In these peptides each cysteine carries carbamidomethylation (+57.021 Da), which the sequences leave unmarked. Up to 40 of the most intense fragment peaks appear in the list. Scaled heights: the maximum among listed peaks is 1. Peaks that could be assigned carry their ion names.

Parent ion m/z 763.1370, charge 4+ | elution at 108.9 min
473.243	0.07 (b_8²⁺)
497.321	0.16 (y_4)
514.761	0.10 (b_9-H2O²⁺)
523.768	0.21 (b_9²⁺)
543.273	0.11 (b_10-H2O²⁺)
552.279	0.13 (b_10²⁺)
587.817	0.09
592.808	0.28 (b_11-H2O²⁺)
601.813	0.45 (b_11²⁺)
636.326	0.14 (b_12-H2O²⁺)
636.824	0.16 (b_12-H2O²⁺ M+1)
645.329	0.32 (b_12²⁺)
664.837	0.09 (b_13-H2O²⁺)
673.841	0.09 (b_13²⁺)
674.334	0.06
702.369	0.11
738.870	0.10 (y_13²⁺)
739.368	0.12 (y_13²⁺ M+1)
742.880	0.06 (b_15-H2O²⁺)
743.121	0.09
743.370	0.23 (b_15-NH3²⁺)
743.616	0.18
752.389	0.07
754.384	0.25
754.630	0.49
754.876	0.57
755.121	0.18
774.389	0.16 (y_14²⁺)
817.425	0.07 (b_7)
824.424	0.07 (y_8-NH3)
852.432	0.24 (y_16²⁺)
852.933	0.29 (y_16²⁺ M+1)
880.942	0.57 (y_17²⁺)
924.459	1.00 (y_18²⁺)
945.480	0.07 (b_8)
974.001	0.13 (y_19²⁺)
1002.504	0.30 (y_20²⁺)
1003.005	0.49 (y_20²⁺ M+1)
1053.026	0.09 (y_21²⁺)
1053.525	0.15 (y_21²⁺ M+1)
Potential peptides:
1. FTRTPVDQTGVSGGVASFICQATGDPRPK - high, 90%
PTMs: only the fixed ones; Molecular formula: C131H209N39O43S; Calculated mass: 3048.5087 Da; Explained intensity: 75%; Cleavages seen: 10 of 28; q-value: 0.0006; Order not shown by the fragments: F1-D7, G14-V15, S17-D25, P26-K29

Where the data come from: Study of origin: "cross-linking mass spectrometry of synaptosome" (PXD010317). Sample from Mus musculus. Sample details: run type: fraction series; strain: C57BL/6; material: cerebellum; extract: synaptosome fraction; treatment: DSSO cross-linking; fraction: SCX fraction 17. Proteins were cut into peptides with trypsin. Peptides were fragmented with CID and the spectra were recorded on LTQ Orbitrap Elite.